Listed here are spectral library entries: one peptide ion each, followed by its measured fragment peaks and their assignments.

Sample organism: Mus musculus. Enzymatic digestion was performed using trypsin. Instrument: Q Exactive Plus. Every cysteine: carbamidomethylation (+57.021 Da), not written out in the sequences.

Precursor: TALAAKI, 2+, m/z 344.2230
(56.050,7.2)
(70.066,17.0)
(72.081,15.8)
(74.060,43.5) a1
(84.045,14.5)
(84.081,33.3) immonium K-17
(86.097,100.0) immonium L/I
(100.076,2.1)
(101.071,15.1)
(102.055,4.1)
(110.096,3.7)
(115.086,2.2)
(120.080,8.7)
(127.086,2.2)
(128.107,49.9)
(129.065,2.1)
(129.102,31.7)
(130.086,10.0)
(136.075,2.2)
(143.081,3.3)
(145.096,91.6) a2
(147.112,26.7)
(155.081,7.0) b2-18
(157.133,40.8)
(158.092,6.2)
(173.091,40.0) b2
(173.128,7.3)
(175.118,18.9)
(185.128,23.1)
(197.127,9.9)
(200.138,3.9)
(201.122,6.5)
(218.149,35.6)
(225.122,4.8)
(229.117,4.0)
(232.138,3.3)
(240.168,2.0)
(243.133,3.8)
(256.164,10.8) int. ALA
(259.140,3.6)
(260.196,4.2) y2
(268.164,4.0) b3-18
(271.127,4.8)
(274.186,5.3)
(276.166,2.1)
(286.147,2.1)
(286.175,3.5) b3
(288.201,7.5)
(298.210,10.3)
(303.176,10.6)
(326.195,4.2)
(331.233,14.6) y3
(341.253,4.3)
(369.247,5.9)
(389.250,7.4)
(402.269,26.7) y4
(414.271,8.6)
(416.260,21.2)
(445.282,3.9)
(504.275,20.1)
(515.352,32.7) y5
(531.285,15.6)
(561.334,3.8)
(586.389,12.5) y6
Confidence in the match: 98%

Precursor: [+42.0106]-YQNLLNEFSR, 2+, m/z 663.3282
(101.071,4.7) immonium Q
(104.053,5.2)
(110.072,6.2)
(120.081,5.4) immonium F
(129.103,5.7)
(136.076,32.2) immonium Y
(145.061,5.7)
(147.044,3.2)
(155.081,4.4)
(158.092,3.0) y1-17
(160.075,5.9)
(175.119,33.0) y1
(178.086,40.2) a1
(185.092,4.6)
(198.087,4.1)
(201.123,3.7)
(202.082,7.2)
(205.097,14.3)
(207.112,4.8) int. FS-28
(223.107,14.9)
(233.095,3.1)
(235.107,3.2) int. FS
(257.123,4.5)
(262.151,2.9) y2
(267.111,3.9)
(268.165,3.7)
(275.103,3.3)
(285.119,7.4)
(288.134,3.0)
(303.131,4.1)
(306.146,3.9) a2
(314.674,3.9)
(316.130,11.4) b2-18
(334.140,13.2) b2
(341.146,4.6)
(351.129,3.1)
(361.184,7.8)
(368.157,8.9)
(386.166,8.6)
(409.221,5.5) y3
(423.197,2.9)
(424.184,3.0)
(430.171,4.2) b3-18
(431.156,3.1) b3-17
(448.182,7.8) b3
(454.230,2.9)
(459.215,2.9)
(499.197,6.0)
(517.206,4.6)
(531.291,13.8)
(538.260,4.3) y4
(611.330,4.3)
(628.341,100.0)
(652.304,16.7) y5
(680.268,3.0)
(765.388,25.8) y6
(791.405,45.8)
(878.471,12.4) y7
(922.443,22.7)
(975.499,4.9)
(992.516,34.3) y8
(1023.497,17.6)
(1103.550,7.6) y9-17
(1120.564,3.9) y9
Confidence in the match: 85%

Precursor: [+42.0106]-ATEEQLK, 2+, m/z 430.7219
(60.045,3.7)
(68.050,5.8)
(70.066,5.4)
(72.082,15.2)
(74.061,9.0) immonium T
(84.045,9.1) immonium E-18
(84.081,29.9) immonium K-17
(86.061,100.0) a1
(86.097,29.6) immonium L/I
(98.985,2.5)
(101.072,14.9) immonium Q
(101.108,2.6) immonium K
(102.055,4.5) immonium E
(110.060,3.3)
(110.072,4.9)
(116.071,4.2)
(129.103,25.6) y1-18
(130.086,11.3) y1-17
(131.082,2.6)
(141.103,7.8)
(142.086,2.4)
(143.118,4.2)
(147.113,20.2) y1
(153.066,2.4)
(159.077,3.6)
(169.097,21.3)
(171.113,3.1)
(173.129,2.8)
(175.119,9.0)
(179.081,4.0)
(187.108,24.5) a2
(187.144,5.4)
(197.092,17.4) b2-18
(199.180,6.6)
(203.103,5.1) int. TE-28
(213.087,3.6) int. TE-18
(215.103,7.5) b2
(231.098,5.1) int. TE
(240.098,2.7) int. EQ-18
(241.081,6.3)
(258.108,6.5) int. EQ
(258.146,2.5)
(260.197,15.4) y2
(326.136,2.5) b3-18
(360.141,2.5) int. TEE
(363.188,4.0)
(369.140,11.1) int. EEQ-18
(370.244,5.5) y3-18
(371.230,6.0) y3-17
(387.152,11.1) int. EEQ
(388.255,5.8) y3
(405.210,10.1)
(412.184,2.5)
(462.257,4.5)
(488.199,4.3) int. TEEQ
(499.289,5.6) y4-18
(517.299,14.7) y4
(518.296,7.6)
(575.339,4.0)
(628.331,8.6) y5-18
(646.341,29.0) y5
(690.275,3.1)
(747.389,15.9) y6
(757.374,2.8)
Confidence in the match: 90%